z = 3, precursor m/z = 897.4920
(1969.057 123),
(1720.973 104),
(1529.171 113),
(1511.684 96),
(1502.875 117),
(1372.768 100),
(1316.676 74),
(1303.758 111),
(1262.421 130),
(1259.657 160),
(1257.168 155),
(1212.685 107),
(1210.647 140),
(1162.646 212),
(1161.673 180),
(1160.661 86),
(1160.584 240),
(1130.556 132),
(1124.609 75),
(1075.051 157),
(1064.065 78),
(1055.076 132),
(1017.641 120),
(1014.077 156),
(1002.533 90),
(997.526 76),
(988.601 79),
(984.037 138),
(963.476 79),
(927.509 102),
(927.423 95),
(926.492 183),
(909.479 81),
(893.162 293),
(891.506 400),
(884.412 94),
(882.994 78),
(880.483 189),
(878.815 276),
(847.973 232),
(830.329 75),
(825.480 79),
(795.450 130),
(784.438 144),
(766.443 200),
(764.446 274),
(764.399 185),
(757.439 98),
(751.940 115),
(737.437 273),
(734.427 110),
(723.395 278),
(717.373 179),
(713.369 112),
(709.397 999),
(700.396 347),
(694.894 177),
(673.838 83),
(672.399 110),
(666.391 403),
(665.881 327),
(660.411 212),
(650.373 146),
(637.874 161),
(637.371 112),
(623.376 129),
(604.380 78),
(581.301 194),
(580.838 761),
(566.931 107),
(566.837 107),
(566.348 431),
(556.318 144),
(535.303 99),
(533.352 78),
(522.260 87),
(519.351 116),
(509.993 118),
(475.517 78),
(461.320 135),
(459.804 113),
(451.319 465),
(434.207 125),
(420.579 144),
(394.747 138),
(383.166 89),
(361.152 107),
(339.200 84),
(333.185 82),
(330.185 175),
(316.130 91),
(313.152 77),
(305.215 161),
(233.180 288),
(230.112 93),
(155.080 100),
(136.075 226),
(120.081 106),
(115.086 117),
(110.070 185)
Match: (+304.21)-RDLVLSGDLGSLYAMTQDK(+304.21)
Confidence: almost certain, 99%
PTMs: a TMTpro tag on the N-terminus and a TMTpro tag on K19
Formula: C105[13C]14H198N26[15N]4O37S
Mass error: -2.4 ppm
Cleavages seen: 13 of 18
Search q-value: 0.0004
Species: Homo sapiens
Order not fixed by the main ion series: D2-V4, L5-S6, G7-D8, T16-Q17
Matched peaks: 136.075 -> imm(Y); 305.215 -> whole tag; 339.200 -> y3-NH3++; 361.152 -> int. MTQ; 394.747 -> b4++; 451.319 -> y1; 461.320 -> b1; 566.348 -> y2; 580.838 -> b8++; 637.371 -> b9++; 637.874 -> b9++ M+1; 665.881 -> b10++; 672.399 -> b3-NH3; 700.396 -> b11-H2O++; 709.397 -> b11++; 757.439 -> b12-NH3++; 795.450 -> y4; 882.994 -> b14++; 891.506 -> p-H2O+++; 909.479 -> y5-NH3; 926.492 -> y5; 988.601 -> b6; 997.526 -> y6; 1160.584 -> y7; 1160.661 -> b8

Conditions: The sample material stems from Homo sapiens. Recorded for this sample: run type: fraction series; material: spinal cord tissue; extract: high-pH reversed-phase peptide fraction; fraction: 05. Enzyme used for proteolysis: trypsin. The measurements used Orbitrap Astral as the mass spectrometer and HCD for fragmentation.